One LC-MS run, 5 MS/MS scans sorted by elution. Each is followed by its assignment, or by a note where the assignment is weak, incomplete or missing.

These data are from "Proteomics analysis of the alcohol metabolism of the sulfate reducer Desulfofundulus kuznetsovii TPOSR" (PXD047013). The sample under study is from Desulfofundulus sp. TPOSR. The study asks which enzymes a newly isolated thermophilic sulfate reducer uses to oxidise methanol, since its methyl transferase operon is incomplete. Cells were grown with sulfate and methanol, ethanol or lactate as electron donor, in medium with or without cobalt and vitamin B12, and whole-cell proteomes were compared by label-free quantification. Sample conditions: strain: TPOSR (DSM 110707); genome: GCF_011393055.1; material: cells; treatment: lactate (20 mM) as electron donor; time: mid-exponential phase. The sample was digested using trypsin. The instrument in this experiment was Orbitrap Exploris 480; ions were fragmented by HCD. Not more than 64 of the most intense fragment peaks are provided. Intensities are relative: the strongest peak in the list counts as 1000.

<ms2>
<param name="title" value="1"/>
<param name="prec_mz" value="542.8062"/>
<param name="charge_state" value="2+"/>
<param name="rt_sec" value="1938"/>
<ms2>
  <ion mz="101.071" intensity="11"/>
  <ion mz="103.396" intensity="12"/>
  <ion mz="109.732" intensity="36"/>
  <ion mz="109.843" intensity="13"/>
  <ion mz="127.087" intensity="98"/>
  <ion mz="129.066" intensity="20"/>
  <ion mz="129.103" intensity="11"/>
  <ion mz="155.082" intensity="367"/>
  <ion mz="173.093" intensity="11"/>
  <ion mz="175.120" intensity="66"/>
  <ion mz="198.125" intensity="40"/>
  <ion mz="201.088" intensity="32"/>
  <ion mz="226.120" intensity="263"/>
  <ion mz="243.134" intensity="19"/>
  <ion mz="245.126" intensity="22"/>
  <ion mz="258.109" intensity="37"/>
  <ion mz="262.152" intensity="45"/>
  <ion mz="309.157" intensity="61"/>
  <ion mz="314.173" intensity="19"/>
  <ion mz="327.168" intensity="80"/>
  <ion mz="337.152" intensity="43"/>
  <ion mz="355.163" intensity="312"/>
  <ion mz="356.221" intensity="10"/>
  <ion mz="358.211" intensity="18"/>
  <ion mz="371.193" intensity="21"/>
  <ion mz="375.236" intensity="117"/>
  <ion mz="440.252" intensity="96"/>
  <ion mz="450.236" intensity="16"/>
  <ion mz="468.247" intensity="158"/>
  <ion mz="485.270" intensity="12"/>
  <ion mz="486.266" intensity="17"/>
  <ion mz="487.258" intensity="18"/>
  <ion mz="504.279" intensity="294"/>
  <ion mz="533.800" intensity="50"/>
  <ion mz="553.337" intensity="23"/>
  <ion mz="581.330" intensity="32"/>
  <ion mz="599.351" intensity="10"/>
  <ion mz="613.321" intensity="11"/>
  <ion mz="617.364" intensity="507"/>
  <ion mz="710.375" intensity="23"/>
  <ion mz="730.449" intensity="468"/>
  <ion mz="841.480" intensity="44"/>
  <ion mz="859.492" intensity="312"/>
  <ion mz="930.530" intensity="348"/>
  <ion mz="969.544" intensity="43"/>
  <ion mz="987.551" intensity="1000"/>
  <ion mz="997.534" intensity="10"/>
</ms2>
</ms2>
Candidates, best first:
1. PGAELIELSR (prob. 0.99)
Peak identities:
y1 175.120
y2 262.152
y3 375.236
y4 504.279
y5 617.364
y6 730.449
y7 859.492
y8 930.530
y9 987.551
b2 155.082
b3 226.120
b4 355.163
b5 468.247
b6 581.330
b7 710.375
y2-17 245.126
y3-17 358.211
y4-18 486.266
y4-17 487.258
y5-18 599.351
y7-18 841.480
y9-18 969.544
y9-18^2 485.270
b4-18 337.152
b5-18 450.236
a2 127.087
a3 198.125
a4 327.168
a5 440.252
a6 553.337
precursor-18^2 533.800
internal GA-28 101.071
internal GA 129.066
internal AE-28 173.093
internal AE 201.088
internal EL 243.134
internal GAE 258.109
internal AEL 314.173
internal ELI 356.221
internal GAEL 371.193

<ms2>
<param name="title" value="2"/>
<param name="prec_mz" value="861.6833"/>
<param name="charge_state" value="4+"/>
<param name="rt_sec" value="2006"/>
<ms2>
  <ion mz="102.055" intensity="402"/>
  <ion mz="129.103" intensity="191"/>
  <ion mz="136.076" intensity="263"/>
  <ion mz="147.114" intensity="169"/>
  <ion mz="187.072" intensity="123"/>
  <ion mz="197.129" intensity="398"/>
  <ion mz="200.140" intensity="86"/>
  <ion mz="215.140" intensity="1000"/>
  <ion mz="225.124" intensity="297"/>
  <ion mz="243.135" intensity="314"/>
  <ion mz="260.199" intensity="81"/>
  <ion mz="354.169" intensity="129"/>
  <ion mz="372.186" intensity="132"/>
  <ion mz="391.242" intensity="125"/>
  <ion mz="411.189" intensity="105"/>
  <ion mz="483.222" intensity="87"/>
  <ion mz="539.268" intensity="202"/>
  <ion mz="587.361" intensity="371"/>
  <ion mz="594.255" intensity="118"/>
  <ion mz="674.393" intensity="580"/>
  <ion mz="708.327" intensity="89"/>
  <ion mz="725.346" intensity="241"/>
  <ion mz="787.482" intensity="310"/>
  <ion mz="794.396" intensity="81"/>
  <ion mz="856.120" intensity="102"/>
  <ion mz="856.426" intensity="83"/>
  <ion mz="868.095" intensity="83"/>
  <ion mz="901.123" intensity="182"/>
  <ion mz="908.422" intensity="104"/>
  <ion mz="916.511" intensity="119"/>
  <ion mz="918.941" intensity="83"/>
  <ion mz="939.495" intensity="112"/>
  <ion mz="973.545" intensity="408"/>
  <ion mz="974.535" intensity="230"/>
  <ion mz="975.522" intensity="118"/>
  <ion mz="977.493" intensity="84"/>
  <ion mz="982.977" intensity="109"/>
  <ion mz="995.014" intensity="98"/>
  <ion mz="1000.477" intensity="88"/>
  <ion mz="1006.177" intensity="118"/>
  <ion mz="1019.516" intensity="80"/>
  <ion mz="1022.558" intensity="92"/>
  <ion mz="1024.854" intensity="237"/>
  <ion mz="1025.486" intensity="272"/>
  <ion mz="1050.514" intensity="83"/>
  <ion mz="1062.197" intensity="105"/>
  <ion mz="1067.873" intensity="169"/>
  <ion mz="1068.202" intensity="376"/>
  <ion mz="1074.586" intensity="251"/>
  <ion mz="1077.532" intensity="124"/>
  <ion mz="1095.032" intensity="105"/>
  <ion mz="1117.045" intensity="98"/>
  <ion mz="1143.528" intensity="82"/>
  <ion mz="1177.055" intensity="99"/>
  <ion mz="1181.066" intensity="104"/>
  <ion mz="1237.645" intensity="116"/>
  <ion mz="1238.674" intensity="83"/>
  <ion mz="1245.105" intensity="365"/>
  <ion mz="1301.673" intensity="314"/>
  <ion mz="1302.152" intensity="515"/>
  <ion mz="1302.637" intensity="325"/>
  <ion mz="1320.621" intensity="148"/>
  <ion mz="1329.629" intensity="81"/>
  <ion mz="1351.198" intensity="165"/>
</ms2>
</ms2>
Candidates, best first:
1. ELEGSNIVLGAQNM(+15.99)HHAEEGAYTGEISPVMLK via the M+3 peak (prob. 0.55)
2. ELEGSNIVLGAQNMH(+15.99)HAEEGAYTGEISPVMLK via the M+3 peak (prob. 0.15)
3. ELEGSNIVLGAQNMHH(+15.99)AEEGAYTGEISPVMLK via the M+3 peak (prob. 0.15)
Positional isomers that this scan does not fully resolve.
Peak identities, taking the likeliest candidate:
y1 147.114
y2 260.199
y3 391.242
y5 587.361
y6 674.393
y7 787.482
y8 916.511
y9 973.545
y10 1074.586
y11 1237.645
b2 243.135
y1-18 129.103
b2-18 225.124
b3-18 354.169
b4-18 411.189
b7-18 725.346
a1 102.055
a2 215.140
precursor-18^4 856.426
internal EG 187.072
internal PV 197.129
imm Y 136.076

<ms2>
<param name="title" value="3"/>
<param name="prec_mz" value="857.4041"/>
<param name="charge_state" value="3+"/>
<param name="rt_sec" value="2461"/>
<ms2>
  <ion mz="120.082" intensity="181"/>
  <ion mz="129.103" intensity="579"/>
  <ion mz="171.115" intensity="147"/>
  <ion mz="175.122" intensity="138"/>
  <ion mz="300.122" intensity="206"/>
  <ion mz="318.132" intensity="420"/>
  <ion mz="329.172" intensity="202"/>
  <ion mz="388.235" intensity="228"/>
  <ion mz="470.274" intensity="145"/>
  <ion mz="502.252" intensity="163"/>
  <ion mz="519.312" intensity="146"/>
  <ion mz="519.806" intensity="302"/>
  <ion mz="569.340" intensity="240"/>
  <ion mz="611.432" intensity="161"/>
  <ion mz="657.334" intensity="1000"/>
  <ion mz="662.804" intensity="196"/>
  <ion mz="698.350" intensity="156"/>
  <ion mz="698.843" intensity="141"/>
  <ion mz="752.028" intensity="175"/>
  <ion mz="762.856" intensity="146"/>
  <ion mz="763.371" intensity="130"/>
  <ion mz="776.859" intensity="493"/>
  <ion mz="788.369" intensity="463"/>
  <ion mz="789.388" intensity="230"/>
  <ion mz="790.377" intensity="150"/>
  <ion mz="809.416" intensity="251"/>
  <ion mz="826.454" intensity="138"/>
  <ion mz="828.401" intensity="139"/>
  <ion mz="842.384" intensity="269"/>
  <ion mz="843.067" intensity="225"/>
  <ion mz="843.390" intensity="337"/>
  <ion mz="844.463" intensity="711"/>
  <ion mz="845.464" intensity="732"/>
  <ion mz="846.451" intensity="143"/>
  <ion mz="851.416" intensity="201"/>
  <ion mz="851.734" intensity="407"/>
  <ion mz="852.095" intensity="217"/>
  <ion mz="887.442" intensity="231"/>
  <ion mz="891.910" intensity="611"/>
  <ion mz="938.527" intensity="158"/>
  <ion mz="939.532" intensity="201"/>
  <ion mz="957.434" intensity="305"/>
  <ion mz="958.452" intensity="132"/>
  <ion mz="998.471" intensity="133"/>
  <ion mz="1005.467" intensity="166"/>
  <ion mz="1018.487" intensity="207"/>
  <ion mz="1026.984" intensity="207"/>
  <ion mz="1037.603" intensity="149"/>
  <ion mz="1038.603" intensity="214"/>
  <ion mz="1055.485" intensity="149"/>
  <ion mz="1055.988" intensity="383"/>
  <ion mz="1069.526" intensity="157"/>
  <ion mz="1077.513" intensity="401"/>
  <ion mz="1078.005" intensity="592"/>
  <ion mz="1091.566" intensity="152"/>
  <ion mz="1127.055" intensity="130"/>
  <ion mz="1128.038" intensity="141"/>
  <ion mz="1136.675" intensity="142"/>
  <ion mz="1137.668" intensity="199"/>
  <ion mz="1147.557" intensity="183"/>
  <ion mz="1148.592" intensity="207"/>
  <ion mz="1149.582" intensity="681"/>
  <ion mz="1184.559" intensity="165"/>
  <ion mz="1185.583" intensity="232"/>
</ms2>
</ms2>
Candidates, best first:
1. TTDVTGTITLPEGVEMVMPGDNVR with a potassium ion in place of a proton (+37.956 Da) (unlocalised) (prob. 0.90)
Peak identities:
y1 175.122
y3 388.235
y6 657.334
y6^2 329.172
y7 788.369
y8 887.442
y9 1018.487
y18^2 998.471
y19^2 1026.984
y20^2 1077.513
y21^2 1127.055
y22^2 1184.559
b3 318.132
b8 789.388
b3-18 300.122
precursor-18^3 851.416
precursor-17^3 851.734
y20^2 isotope 1078.005

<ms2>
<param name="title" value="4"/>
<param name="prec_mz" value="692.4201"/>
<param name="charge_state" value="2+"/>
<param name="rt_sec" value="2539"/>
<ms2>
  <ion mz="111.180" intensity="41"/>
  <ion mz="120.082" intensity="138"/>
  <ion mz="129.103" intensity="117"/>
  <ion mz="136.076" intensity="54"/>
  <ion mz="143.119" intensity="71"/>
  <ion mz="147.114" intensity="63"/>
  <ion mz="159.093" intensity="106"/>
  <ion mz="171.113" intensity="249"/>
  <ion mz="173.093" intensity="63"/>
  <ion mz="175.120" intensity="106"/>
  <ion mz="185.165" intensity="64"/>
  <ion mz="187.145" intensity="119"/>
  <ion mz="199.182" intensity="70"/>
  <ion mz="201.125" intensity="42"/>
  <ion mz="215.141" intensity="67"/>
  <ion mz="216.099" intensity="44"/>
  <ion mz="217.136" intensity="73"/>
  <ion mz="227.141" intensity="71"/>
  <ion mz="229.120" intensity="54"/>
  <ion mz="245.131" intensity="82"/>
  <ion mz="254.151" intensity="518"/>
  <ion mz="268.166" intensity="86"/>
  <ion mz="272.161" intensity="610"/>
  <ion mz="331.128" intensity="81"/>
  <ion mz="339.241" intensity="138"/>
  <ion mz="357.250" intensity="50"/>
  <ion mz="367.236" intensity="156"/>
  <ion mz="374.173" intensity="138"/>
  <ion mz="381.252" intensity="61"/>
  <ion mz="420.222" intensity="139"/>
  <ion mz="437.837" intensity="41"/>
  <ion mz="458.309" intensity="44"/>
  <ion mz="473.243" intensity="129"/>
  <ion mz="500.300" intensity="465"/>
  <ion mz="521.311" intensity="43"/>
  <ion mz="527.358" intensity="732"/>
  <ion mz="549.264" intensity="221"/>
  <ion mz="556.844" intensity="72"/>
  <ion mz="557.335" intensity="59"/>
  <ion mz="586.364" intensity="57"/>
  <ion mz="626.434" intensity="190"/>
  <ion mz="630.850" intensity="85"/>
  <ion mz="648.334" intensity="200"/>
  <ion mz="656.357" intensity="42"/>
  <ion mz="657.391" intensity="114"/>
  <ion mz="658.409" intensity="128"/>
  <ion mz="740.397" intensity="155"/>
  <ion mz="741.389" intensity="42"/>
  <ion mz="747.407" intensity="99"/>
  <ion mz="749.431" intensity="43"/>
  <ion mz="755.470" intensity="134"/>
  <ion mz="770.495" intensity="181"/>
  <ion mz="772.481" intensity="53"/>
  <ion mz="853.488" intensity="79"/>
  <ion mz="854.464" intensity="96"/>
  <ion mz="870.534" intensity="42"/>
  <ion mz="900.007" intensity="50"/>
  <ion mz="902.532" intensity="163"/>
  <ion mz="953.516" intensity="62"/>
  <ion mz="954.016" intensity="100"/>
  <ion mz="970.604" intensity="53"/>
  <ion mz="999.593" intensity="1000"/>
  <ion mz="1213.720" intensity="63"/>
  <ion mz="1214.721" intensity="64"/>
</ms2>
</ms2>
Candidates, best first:
1. VATLPFEVPGLIK (prob. 0.99)
Peak identities:
y1 147.114
y5 527.358
y6 626.434
y7 755.470
y8 902.532
y9 999.593
y9^2 500.300
y10^2 556.844
y11 1213.720
b2 171.113
b3 272.161
y1-18 129.103
b3-18 254.151
b4-18 367.236
b7-18 740.397
a2 143.119
internal AT 173.093
internal TL-28 187.145
internal EV-28 201.125
internal TL 215.141
internal PF-28 217.136
internal EV 229.120
internal PF 245.131
internal PGL 268.166
internal PFE 374.173
internal PGLI 381.252
internal PFEV 473.243
imm F 120.082
y11 isotope 1214.721

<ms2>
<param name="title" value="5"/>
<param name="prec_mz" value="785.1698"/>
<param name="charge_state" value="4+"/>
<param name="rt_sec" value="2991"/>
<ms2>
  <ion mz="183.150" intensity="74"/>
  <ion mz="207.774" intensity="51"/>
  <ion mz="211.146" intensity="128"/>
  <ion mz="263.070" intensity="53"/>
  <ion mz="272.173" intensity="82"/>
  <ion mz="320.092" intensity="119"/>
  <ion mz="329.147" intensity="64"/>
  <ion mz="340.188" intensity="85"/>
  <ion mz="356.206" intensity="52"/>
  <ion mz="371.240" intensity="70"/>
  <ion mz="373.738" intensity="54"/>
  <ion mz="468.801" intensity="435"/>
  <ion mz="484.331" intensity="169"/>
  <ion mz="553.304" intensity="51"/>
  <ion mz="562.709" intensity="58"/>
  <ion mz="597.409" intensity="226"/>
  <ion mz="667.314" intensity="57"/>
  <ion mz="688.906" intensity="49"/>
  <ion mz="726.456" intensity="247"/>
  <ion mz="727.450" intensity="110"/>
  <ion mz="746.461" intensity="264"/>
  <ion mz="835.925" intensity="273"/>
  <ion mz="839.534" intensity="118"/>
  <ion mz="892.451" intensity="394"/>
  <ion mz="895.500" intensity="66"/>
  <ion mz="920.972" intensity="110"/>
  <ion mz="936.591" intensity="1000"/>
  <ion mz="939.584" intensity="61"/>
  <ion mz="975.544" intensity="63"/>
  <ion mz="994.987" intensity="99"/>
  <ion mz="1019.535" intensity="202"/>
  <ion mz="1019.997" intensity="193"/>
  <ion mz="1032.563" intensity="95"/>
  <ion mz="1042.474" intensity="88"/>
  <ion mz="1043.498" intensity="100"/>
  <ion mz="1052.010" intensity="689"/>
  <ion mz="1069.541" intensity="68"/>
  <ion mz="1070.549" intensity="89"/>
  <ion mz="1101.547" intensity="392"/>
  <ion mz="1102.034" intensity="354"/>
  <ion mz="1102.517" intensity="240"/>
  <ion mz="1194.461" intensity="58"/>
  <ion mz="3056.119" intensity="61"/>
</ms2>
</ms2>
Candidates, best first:
1. GAERVDDD(+14.02)AVLMREVLGM(+15.99)DVPLELIVPR (prob. 0.10)
2. GAERVD(+14.02)DDAVLMREVLGM(+15.99)DVPLELIVPR (prob. 0.10)
3. GAERVDD(+14.02)DAVLMREVLGM(+15.99)DVPLELIVPR (prob. 0.10)
Positional isomers that this scan does not fully resolve.
Peak identities, taking the likeliest candidate:
y2 272.173
y3 371.240
y4 484.331
y5 597.409
y6 726.456
y7 839.534
y8 936.591
y8^2 468.801
b10 1042.474
b15^2 835.925
b16^2 892.451
b17^2 920.972
b19^2 1052.010
b20^2 1101.547
b19-17^2 1043.498
internal PL-28 183.150
internal PL 211.146
internal M(+15.99)D 263.070
internal GM(+15.99)D 320.092
internal PLE 340.188